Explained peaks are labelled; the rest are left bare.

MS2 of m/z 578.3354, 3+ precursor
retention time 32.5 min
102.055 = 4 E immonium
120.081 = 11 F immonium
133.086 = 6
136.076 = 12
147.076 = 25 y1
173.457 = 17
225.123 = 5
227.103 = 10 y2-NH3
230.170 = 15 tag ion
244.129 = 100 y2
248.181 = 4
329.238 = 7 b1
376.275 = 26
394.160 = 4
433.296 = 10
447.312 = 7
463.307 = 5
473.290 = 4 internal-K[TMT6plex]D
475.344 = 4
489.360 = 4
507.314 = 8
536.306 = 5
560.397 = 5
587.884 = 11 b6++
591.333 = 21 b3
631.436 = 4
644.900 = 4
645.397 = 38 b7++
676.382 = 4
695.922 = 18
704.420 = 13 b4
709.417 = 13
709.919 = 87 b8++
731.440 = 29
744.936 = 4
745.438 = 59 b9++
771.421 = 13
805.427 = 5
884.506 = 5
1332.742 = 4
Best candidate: [TMT6plex]-VFDLLK[TMT6plex]DEAPQ (confidence 99%)
Modified residues: a TMT 6/10/11-plex tag on the N-terminus and a TMT 6/10/11-plex tag on K6
Molecular formula: C74[13C]8H131N15[15N]2O23
Monoisotopic mass: 1731.9813 Da
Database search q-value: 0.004
Precursor neutral mass: 1731.984 Da
Cleavage: one end was not made by the enzyme
Order taken from the database: F2-D3, L5-K6

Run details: The specimen is from Homo sapiens. Experimental condition: material: sperm from semen; clinical group: normal. Cleaved with trypsin. Instrument: Orbitrap Fusion (fragmentation by HCD).